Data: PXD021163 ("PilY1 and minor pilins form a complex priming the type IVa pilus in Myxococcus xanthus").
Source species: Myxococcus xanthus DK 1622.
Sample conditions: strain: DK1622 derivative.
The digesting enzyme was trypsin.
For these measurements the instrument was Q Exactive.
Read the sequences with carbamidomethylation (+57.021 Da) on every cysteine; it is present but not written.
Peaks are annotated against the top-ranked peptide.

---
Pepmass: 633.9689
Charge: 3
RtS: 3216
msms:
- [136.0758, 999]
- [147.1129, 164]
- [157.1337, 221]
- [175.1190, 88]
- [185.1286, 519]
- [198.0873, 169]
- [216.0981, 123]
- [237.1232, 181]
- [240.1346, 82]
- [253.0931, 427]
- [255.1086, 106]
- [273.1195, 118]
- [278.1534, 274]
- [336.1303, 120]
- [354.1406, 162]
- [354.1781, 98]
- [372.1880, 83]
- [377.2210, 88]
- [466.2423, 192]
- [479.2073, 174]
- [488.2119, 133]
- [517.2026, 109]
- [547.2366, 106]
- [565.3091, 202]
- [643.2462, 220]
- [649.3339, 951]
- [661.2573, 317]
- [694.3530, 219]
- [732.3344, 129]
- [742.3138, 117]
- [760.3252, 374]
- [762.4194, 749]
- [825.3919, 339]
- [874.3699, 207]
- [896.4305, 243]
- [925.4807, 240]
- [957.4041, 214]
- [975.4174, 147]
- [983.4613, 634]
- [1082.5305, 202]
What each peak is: 136.0758 = Y immonium, 649.3339 = y6, 762.4194 = y7, 253.0931 = b2, 760.3252 = b7, 661.2573 = b6, 278.1534 = y2, 925.4807 = y8, 643.2462 = b6-H2O, 957.4041 = b9-H2O, 874.3699 = b8, 479.2073 = b9-H2O^2, 198.0873 = int(NT-H2O), 147.1129 = y1, 354.1406 = b3, 975.4174 = b9, 488.2119 = b9^2, 732.3344 = a7, 216.0981 = int(NT), 336.1303 = b3-H2O, 273.1195 = int(GNT), 742.3138 = b7-H2O, 517.2026 = b4, 255.1086 = int(GNT-H2O), 377.2210 = y3, 372.1880 = int(GVNT)
Putative peptide: DHTYSGVNTYLGNTVMK
Certainty: 99%
Elemental formula: C82H126N22O28S; Monoisotopic mass: 1898.8833 Da; Cleavages seen: 12 of 16; Protein match: Cephalosporin hydroxylase family protein (MXAN_4410, Q1D442); Precursor neutral mass: 1898.885 Da; Stretches of unproven order: D1-H2, S5-G6, G12-T14
Further peaks fit a co-eluting peptide: LAVSAMEVGAYR (2+, m/z 633.83): 175.1190 = y1, 185.1286 = b2, 466.2423 = y4, 565.3091 = y5, 694.3530 = y6, 825.3919 = y7, 896.4305 = y8, 983.4613 = y9, 1082.5305 = y10